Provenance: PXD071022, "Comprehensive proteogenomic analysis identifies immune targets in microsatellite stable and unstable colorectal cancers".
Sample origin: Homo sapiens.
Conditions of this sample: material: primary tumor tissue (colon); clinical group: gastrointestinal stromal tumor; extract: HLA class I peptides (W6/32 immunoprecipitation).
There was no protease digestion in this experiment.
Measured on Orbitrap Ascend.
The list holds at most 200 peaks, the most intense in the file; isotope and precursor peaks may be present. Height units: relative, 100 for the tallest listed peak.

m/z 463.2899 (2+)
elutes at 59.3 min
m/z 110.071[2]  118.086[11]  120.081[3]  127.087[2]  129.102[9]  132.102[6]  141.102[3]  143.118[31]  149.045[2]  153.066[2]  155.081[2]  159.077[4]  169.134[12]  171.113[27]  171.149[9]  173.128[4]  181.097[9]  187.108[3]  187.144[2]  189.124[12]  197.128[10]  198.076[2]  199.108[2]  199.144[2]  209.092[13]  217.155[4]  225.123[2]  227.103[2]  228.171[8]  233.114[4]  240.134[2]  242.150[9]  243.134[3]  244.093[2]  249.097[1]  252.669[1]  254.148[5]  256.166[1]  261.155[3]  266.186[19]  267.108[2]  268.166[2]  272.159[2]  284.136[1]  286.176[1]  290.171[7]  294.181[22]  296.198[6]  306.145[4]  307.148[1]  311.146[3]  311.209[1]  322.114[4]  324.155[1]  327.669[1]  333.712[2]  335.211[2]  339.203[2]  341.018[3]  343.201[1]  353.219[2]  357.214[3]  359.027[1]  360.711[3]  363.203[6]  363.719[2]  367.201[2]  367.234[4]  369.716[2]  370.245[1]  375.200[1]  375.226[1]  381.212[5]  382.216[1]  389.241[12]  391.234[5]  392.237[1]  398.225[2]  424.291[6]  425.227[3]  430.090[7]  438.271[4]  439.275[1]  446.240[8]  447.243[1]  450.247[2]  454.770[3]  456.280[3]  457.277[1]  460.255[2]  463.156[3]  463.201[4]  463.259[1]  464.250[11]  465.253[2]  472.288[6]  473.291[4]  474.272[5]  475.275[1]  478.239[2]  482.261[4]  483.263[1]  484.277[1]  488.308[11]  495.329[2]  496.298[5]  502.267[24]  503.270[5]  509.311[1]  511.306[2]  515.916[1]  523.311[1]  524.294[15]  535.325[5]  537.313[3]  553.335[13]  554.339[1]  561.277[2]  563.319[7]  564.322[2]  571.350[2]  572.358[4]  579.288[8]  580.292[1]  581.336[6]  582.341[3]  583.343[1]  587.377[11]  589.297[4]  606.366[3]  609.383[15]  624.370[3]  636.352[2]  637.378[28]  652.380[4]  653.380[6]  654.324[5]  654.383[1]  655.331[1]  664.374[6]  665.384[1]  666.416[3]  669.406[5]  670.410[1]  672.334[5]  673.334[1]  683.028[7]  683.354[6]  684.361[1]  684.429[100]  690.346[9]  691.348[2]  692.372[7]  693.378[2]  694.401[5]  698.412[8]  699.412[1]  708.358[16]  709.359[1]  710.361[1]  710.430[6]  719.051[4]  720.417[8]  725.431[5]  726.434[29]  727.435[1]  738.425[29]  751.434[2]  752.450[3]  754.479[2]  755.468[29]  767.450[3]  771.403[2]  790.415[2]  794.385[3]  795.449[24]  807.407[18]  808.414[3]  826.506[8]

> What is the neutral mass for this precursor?
924.565 Da, found by subtracting 1.00728 from the m/z and multiplying the difference by 2.

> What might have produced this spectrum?
VAAPVVKEL (0.99)

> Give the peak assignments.
| m/z | ion |
|---|---|
| 132.102 | y1 |
| 143.118 | a2 |
| 171.113 | b2 |
| 240.134 | int AAP |
| 242.150 | b3 |
| 243.134 | y2-H2O |
| 268.166 | int APV |
| 296.198 | int PVV |
| 311.209 | a4 |
| 333.712 | y6-H2O(2+) |
| 339.203 | b4 |
| 357.214 | int VKE |
| 367.234 | int APVV |
| 389.241 | y3 |
| 424.291 | int PVVK |
| 438.271 | b5 |
| 439.275 | b5+i |
| 456.280 | int VVKE |
| 488.308 | y4 |
| 553.335 | int PVVKE |
| 554.339 | int PVVKE+i |
| 587.377 | y5 |
| 666.416 | y6-H2O |
| 684.429 | y6 |
| 755.468 | y7 |
| 826.506 | y8 |
Another precursor seems to contribute: RPNGVITGL, 2+, precursor 463.78. Ions: y2 189.124, y3 290.171, b4 425.227, b5 524.294, b6 637.378, b7 738.425, b8 795.449